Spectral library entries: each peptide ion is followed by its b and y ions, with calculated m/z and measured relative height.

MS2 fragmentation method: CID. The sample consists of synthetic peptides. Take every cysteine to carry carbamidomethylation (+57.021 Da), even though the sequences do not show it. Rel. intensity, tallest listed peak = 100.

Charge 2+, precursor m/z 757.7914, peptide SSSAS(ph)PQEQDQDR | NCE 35
262.103 = 2 <b3>
290.146 = 13 <y2>
333.140 = 4 <b4>
418.204 = 45 <y3>
459.699 = 7 <y7^2+>
500.139 = 5 <b5>
508.226 = 19 <y8^2+>
533.231 = 38 <y4>
591.725 = 25 <y9^2+>
627.243 = 73 <y10^2+>
661.290 = 88 <y5>
670.759 = 45 <y11^2+>
725.250 = 58 <b7>
790.333 = 51 <y6>
854.293 = 16 <b8>
918.391 = 11 <y7>
982.351 = 5 <b9>
1015.444 = 100 <y8>
1097.378 = 10 <b10>
1182.442 = 37 <y9>
1225.437 = 10 <b11>
1253.479 = 6 <y10>
1340.464 = 24 <b12>

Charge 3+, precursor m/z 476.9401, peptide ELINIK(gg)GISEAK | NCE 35
218.150 = 4 <y2>
243.134 = 7 <b2>
274.158 = 4 <y5^2+>
302.669 = 9 <y6^2+>
347.193 = 10 <y3>
356.218 = 1 <b3>
413.245 = 6 <b6^2+>
423.738 = 66 <y7^2+>
434.225 = 51 <y4>
470.261 = 3 <b4>
480.280 = 3 <y8^2+>
537.301 = 45 <y9^2+>
547.309 = 10 <y5>
583.345 = 6 <b5>
593.843 = 10 <y10^2+>
604.330 = 100 <y6>
606.335 = 4 <b10^2+>

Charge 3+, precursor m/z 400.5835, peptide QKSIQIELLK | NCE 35
129.084 = 7 <b2^2+>
130.602 = 5 <y2^2+>
147.113 = 11 <y1>
229.142 = 2 <b4^2+>
251.665 = 1 <y4^2+>
260.197 = 7 <y2>
293.171 = 16 <b5^2+>
308.207 = 22 <y5^2+>
344.193 = 2 <b3>
349.713 = 12 <b6^2+>
372.237 = 11 <y6^2+>
373.281 = 28 <y3>
414.235 = 3 <b7^2+>
428.779 = 2 <y7^2+>
457.277 = 13 <b4>
470.777 = 6 <b8^2+>
472.295 = 5 <y8^2+>
502.324 = 63 <y4>
527.319 = 11 <b9^2+>
536.342 = 13 <y9^2+>
585.336 = 8 <b5>
615.408 = 100 <y5>
743.466 = 6 <y6>
940.546 = 1 <b8>
943.582 = 1 <y8>

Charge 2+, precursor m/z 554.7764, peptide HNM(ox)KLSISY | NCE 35
182.081 = 20 <y1>
252.109 = 34 <b2>
269.113 = 100 <y2>
320.665 = 12 <b5^2+>
355.708 = 19 <y6^2+>
364.181 = 22 <b6^2+>
382.197 = 11 <y3>
399.145 = 28 <b3>
420.723 = 66 <b7^2+>
429.225 = 2 <y7^2+>
464.239 = 75 <b8^2+>
469.229 = 6 <y4>
486.247 = 20 <y8^2+>
527.240 = 20 <b4>
582.313 = 5 <y5>
640.324 = 17 <b5>
710.408 = 17 <y6>
727.356 = 36 <b6>
840.440 = 72 <b7>
857.444 = 31 <y7>
927.472 = 8 <b8>
971.487 = 59 <y8>

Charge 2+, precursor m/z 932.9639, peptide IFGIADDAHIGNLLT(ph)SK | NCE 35
261.160 = 2 <b2>
318.181 = 20 <b3>
415.159 = 17 <y3>
431.265 = 16 <b4>
463.241 = 7 <y8^2+>
470.730 = 16 <b9^2+>
502.302 = 12 <b5>
527.272 = 10 <b10^2+>
528.243 = 10 <y4>
531.771 = 9 <y9^2+>
555.783 = 16 <b11^2+>
567.289 = 9 <y10^2+>
612.804 = 28 <b12^2+>
617.329 = 29 <b6>
624.803 = 13 <y11^2+>
641.327 = 26 <y5>
669.346 = 40 <b13^2+>
682.316 = 20 <y12^2+>
717.835 = 46 <y13^2+>
732.356 = 39 <b7>
755.370 = 54 <y6>
774.377 = 32 <y14^2+>
803.393 = 74 <b8>
812.391 = 100 <y7>
816.395 = 37 <b15^2+>
859.911 = 42 <b16^2+>
876.422 = 42 <y16^2+>
925.475 = 6 <y8>
940.452 = 21 <b9>
1053.536 = 81 <b10>
1062.534 = 35 <y9>
1110.558 = 20 <b11>
1133.571 = 48 <y10>
1224.601 = 20 <b12>
1248.598 = 27 <y11>
1337.685 = 60 <b13>
1363.625 = 31 <y12>
1434.662 = 30 <y13>
1450.769 = 33 <b14>
1547.746 = 7 <y14>
1604.768 = 18 <y15>
1631.783 = 7 <b15>
1718.815 = 9 <b16>

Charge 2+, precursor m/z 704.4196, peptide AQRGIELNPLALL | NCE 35
245.186 = 3 <y2>
316.223 = 4 <y3>
413.226 = 1 <b4>
490.270 = 2 <b9^2+>
526.310 = 23 <b5>
546.812 = 9 <b10^2+>
582.330 = 69 <b11^2+>
638.872 = 100 <b12^2+>
640.403 = 5 <y6>
655.352 = 3 <b6>
753.487 = 1 <y7>
768.436 = 8 <b7>
882.529 = 23 <y8>
1092.616 = 8 <b10>
1163.653 = 18 <b11>

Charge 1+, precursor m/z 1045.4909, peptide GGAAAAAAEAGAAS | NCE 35
399.199 = 1 <b6>
470.236 = 3 <b7>
541.273 = 3 <b8>
576.262 = 1 <y7>
647.299 = 1 <y8>
670.315 = 10 <b9>
741.353 = 17 <b10>
798.374 = 20 <b11>
869.411 = 70 <b12>
940.448 = 100 <b13>